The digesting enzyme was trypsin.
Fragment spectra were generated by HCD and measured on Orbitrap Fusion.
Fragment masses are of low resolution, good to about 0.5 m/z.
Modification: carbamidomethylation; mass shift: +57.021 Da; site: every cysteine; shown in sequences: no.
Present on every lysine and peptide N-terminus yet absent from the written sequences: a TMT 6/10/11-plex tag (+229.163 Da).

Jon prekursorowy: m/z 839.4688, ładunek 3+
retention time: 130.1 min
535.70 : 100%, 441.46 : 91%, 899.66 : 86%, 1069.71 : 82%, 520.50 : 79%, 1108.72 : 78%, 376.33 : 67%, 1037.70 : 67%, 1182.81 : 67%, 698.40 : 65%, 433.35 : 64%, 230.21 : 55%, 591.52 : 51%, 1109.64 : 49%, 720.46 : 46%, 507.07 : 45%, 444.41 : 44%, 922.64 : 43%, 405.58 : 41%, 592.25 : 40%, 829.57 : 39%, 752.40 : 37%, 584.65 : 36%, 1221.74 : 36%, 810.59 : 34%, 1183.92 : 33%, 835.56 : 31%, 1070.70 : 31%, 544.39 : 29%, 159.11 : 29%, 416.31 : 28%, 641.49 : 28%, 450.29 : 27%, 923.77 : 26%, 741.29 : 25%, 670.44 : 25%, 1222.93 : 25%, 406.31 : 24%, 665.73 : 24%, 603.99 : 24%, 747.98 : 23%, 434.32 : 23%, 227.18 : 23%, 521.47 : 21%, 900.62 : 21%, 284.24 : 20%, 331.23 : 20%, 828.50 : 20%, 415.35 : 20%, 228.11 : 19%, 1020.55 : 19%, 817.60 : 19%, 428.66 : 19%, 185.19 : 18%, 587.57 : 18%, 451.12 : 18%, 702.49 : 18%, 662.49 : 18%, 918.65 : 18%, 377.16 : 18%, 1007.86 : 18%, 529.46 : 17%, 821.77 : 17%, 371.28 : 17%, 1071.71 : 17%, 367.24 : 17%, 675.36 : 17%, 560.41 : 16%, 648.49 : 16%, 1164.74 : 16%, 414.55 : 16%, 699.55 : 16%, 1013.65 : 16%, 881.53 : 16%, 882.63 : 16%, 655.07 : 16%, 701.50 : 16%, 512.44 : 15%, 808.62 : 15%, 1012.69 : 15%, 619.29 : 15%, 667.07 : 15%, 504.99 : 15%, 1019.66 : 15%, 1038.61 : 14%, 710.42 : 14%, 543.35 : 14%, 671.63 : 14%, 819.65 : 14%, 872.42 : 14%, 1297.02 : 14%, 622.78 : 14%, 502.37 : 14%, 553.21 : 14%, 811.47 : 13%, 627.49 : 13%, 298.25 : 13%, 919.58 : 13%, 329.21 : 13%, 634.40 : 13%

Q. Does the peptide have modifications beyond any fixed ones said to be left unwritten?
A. No.

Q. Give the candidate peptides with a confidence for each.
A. TIPEASALGLILADSDEASGK
ID confidence: firm

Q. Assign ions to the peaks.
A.
899.66,b7
1069.71,b9
520.50,y3
1108.72,y9
376.33,y1
1037.70,y8
1182.81,b10
433.35,y2
591.52,y4
1109.64,y9 isotope
720.46,y5
444.41,b2
922.64,y7
592.25,b10++
1221.74,y10
810.59,b6-H2O
1183.92,b10 isotope
835.56,y6
1070.70,b9 isotope
923.77,y7 isotope
670.44,b4
1222.93,y10 isotope
434.32,y2 isotope
521.47,y3 isotope
900.62,b7 isotope
828.50,b6
1020.55,y8-NH3
702.49,y5-H2O
377.16,y1 isotope
648.49,b11++
1012.69,b8
1038.61,y8 isotope
671.63,b4 isotope
811.47,b6-H2O isotope

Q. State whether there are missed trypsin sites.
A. There are none.

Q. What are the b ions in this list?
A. b2, b4, b6, b7, b8, b9, b10 and b11.

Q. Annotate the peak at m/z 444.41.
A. The ion b2 accounts for m/z 444.41: the first 2 residues (TI), charge 1+.